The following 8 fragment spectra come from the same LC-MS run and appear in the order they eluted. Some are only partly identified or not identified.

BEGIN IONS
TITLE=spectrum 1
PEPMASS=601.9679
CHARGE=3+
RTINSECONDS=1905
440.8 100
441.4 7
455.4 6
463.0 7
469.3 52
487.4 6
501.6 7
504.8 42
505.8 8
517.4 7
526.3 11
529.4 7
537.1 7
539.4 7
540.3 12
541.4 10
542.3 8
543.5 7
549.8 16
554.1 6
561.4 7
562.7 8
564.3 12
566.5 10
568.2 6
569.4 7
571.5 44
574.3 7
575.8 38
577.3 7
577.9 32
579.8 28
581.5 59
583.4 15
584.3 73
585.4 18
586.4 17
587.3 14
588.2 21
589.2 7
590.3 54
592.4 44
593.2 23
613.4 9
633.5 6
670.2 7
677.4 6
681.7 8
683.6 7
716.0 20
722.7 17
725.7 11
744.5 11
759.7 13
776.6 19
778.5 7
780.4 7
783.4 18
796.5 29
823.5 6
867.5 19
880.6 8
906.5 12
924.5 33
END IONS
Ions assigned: y7 613.4, y9 +P[Oxidation]G 783.4, y10 +P 880.6, y10++ 440.8, y11++ +G 469.3, y12++ +A 504.8, y13++ +I 561.4, y14++ +G 590.3, y15++ +S 633.5, y19++ 823.5, b6 539.4, b9 +SGI 796.5, b10 +A 867.5, b11 +G 924.5
Candidate peptides:
  TGP[Oxidation]P[Oxidation]GPSGIAGPP[Oxidation]GPP[Oxidation]GAAGK | weak, 40%
  TGPP[Oxidation]GP[Oxidation]SGIAGPP[Oxidation]GPP[Oxidation]GAAGK | very weak, 20%
These differ only in where the modification sits.
Measured neutral mass: 1802.882 Da

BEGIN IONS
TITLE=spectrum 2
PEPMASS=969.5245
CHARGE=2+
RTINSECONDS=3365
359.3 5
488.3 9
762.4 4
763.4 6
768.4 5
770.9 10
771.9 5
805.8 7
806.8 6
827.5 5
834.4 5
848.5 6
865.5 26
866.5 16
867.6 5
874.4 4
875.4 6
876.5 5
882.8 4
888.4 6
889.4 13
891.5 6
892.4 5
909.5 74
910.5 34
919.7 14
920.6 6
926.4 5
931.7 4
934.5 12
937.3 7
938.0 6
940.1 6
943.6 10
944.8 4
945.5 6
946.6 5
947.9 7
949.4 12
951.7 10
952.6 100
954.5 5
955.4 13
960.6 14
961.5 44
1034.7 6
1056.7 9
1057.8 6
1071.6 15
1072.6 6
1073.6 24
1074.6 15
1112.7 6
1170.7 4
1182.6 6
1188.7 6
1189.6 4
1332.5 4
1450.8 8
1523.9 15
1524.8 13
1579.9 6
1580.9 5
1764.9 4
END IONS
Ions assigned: y3 +LAR 359.3, y4 +E 488.3, y8 945.5, y9 +Q 1073.6, y10 +D 1188.7, y13++ +PVR 770.9, b7 865.5, b12 1450.8, b13 +E 1579.9, y9-NH3 1056.7, y10-H2O 1170.7, y13-NH3 1523.9, b7-NH3 848.5, precursor-H2O++ 960.6, precursor-NH3++ 961.5, b7 13C 866.5, y9-NH3 13C 1057.8, y9 13C 1074.6, y10 13C 1189.6, y13-NH3 13C 1524.8, b13 13C 1580.9
Candidate peptides:
  [Carbamidomethyl]-QLVPVRDQSLQEELAR | weak, 40%
Measured neutral mass: 1937.034 Da

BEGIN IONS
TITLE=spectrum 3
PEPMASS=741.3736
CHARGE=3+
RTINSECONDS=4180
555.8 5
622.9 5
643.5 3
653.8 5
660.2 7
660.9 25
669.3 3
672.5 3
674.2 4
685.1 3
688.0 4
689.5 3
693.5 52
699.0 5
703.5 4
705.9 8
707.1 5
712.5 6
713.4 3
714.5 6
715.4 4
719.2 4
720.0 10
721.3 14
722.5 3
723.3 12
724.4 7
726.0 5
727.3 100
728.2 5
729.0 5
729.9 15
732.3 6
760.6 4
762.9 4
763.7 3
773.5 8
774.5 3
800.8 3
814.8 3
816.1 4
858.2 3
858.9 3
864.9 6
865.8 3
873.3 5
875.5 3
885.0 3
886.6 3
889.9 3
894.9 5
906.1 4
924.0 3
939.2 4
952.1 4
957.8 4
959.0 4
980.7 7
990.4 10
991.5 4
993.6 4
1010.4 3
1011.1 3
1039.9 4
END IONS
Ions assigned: y18+++ 693.5, b9-H2O 990.4, b9-H2O 13C 991.5
Candidate peptides:
  [Carbamyl]-TPDHEIQGSKEALIQDLER | very weak, 35%
Measured neutral mass: 2221.099 Da

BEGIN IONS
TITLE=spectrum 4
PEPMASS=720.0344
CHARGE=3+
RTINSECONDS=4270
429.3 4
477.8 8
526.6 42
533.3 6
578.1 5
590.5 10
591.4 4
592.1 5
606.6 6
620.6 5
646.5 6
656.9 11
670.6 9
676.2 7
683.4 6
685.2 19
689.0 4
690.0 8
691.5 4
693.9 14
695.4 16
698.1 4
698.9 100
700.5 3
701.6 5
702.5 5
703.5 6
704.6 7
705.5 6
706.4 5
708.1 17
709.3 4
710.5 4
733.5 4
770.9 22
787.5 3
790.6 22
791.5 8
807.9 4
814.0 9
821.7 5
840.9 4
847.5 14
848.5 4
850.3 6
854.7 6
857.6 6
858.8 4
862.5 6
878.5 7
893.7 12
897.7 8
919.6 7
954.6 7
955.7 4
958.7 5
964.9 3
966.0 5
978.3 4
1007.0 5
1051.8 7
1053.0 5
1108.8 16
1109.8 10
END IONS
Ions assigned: none
Candidate peptides: unknown
Measured neutral mass: 2157.081 Da

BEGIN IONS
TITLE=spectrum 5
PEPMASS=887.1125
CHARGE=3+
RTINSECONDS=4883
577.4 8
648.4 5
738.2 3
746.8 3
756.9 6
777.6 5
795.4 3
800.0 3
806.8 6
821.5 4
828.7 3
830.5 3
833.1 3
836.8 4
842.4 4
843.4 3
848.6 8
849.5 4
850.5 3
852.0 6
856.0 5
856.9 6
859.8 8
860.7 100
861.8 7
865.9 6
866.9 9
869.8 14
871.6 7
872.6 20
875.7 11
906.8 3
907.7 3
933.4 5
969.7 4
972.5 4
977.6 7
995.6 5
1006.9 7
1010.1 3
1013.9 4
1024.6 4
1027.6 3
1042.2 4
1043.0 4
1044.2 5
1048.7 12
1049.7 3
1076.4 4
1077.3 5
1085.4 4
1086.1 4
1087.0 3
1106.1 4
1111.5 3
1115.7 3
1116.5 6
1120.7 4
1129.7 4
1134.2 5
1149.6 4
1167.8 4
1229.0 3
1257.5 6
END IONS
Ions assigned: y7 577.4, y8 +A 648.4, y9 +E 777.6, y10 +A 848.6, y11 +E 977.6, y12 +A 1048.7, b10 1167.8, y10 13C 849.5, y12 13C 1049.7
Candidate peptides:
  [Carbamidomethyl]-SSVKTLAYLFSGAQTAEAEASSGGAAK | very weak, 20%
  SSVK[Carbamidomethyl]TLAYLFSGAQTAEAEASSGGAAK | very weak, 10%
These differ only in where the modification sits.
Measured neutral mass: 2658.316 Da

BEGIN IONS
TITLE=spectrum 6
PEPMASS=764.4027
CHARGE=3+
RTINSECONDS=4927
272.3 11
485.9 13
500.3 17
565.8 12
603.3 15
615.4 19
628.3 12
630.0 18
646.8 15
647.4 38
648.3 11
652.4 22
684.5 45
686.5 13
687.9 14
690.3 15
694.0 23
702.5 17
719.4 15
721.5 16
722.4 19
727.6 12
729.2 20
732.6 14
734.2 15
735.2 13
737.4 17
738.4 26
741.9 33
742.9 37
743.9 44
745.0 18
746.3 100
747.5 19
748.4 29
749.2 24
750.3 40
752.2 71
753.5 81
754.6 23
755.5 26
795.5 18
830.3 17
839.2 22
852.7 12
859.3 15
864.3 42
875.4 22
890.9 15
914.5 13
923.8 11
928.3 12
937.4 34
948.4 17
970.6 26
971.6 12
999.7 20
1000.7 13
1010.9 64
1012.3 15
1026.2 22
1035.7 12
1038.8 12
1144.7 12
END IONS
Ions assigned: y2 +PR 272.3, y5 +PVF 615.4, y6 +S 702.5, y9 +PLS 999.7, y14++ 746.3, b6 647.4, b9 +PGF 948.4, b10 +S 1035.7, b12++ +LG 603.3, b13++ +S 646.8, b15++ +PL 752.2, b16++ +S 795.5, b17++ +S 839.2, b19++ +PV 937.4, b20++ +F 1010.9, b14-H2O++ 686.5, b15-H2O++ 742.9, y4-H2O or y9++ 500.3, b6 13C 648.3, y9 13C 1000.7
Candidate peptides:
  [Carbamidomethyl]-RTFGGAPGFSLGSPLSSPVFPR | moderate, 65%
Measured neutral mass: 2290.186 Da

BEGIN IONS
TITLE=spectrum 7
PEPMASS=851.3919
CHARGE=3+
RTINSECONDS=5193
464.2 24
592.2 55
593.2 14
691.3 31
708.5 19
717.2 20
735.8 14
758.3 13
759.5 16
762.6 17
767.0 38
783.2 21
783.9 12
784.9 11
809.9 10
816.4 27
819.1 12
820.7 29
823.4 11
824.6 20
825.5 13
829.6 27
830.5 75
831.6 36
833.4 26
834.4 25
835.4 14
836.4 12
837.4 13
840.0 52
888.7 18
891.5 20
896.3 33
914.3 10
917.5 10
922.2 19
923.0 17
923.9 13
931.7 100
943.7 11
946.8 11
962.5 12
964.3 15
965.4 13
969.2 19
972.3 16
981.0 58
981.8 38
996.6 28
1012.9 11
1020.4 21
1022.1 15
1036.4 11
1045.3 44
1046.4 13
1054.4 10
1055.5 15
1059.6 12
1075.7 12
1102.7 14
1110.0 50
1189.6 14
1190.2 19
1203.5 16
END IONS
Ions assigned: y3 +EC[Carbamidomethyl]R 464.2, y4 +Q 592.2, y5 +V 691.3, y7 +EA 891.5, y8 +E 1020.4, b8 962.5, b10 +LQ 1203.5, b12++ +TE 717.2, b13++ +V 767.0, b15++ +EE 896.3, b16++ +A 931.7, b17++ +V 981.0, b18++ +Q 1045.3, b19++ +E 1110.0, b20++ +C[Carbamidomethyl] 1189.6, b12-H2O++ 708.5, y4 13C 593.2
Candidate peptides:
  [Carbamidomethyl]-KM[Oxidation]DADLSQLQTEVEEAVQEC[Carbamidomethyl]R | very weak, 25%
  K[Carbamidomethyl]M[Oxidation]DADLSQLQTEVEEAVQEC[Carbamidomethyl]R | very weak, 20%
  KM[Oxidation]DAD[Carbamidomethyl]LSQLQTEVEEAVQEC[Carbamidomethyl]R | very weak, 15%
  KM[Oxidation]D[Carbamidomethyl]ADLSQLQTEVEEAVQEC[Carbamidomethyl]R | very weak, 15%
These differ only in where the modification sits.
Measured neutral mass: 2551.154 Da

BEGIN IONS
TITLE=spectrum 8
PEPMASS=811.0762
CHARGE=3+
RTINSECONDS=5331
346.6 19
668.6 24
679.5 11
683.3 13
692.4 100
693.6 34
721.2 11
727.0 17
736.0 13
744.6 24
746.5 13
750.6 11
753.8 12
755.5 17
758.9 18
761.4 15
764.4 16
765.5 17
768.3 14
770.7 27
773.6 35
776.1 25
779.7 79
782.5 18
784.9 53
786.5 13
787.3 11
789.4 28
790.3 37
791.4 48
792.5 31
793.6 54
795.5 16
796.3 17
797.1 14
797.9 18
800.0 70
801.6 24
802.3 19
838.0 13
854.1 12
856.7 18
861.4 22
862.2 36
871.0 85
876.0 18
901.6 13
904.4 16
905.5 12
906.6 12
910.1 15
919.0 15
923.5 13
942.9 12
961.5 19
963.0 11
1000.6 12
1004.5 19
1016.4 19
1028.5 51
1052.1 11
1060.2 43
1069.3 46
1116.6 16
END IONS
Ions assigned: y6 692.4, y7 +V 791.4, y8 +L 904.4, y12++ 668.6, y14++ +SL 768.3, y15++ +G 797.1, b15++ 764.4, b18++ +LVP 919.0, y7 13C 792.5
Candidate peptides:
  SLLSGEETGSLPGNYLVPIYSGR and a sodium ion in place of a proton (+21.982 Da), position not fixed by the fragments | weak, 40%
Measured neutral mass: 2430.207 Da

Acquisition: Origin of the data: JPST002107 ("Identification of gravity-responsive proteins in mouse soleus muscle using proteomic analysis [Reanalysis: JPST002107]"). The sample derives from Mus musculus. Recorded for this sample: strain: C57BL/6J; material: soleus muscle; treatment: hindlimb unloading. Proteolysis: trypsin. The peptides were measured on LTQ Orbitrap Elite. MS2 resolution: low (0.5 m/z tolerance).